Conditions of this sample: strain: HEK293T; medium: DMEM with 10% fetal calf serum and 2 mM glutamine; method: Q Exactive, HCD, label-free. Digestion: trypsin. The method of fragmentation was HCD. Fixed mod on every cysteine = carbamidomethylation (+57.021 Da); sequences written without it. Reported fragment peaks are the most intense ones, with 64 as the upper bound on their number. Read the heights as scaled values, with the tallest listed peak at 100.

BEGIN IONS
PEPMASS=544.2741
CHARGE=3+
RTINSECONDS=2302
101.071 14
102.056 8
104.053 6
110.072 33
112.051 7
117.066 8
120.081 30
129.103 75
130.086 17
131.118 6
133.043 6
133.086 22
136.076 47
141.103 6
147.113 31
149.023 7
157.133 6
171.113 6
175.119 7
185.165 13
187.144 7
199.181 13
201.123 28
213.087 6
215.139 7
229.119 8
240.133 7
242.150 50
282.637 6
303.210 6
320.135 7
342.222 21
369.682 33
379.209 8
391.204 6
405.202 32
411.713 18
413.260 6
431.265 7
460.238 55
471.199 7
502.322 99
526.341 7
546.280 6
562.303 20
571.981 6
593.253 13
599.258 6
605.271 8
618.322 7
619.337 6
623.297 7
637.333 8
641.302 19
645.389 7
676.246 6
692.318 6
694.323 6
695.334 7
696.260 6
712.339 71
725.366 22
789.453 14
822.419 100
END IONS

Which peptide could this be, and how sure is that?
LQHFDAPPYMNVAK, 0.99

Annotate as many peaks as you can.
* 147.11 = y1
* 431.27 = y4
* 562.30 = y5
* 725.37 = y6
* 822.42 = y7
* 411.71 = y7^2+
* 460.24 = y8^2+
* 695.33 = y12^2+
* 242.15 = b2
* 379.21 = b3
* 641.30 = b5
* 712.34 = b6
* 405.20 = b7^2+
* 129.10 = y1-18
* 130.09 = y1-17
* 201.12 = y2-17
* 623.30 = b5-18
* 171.11 = VA internal
* 471.20 = HFDA internal
* 101.07 = imm Q
* 104.05 = imm M
* 110.07 = imm H
* 120.08 = imm F
* 136.08 = imm Y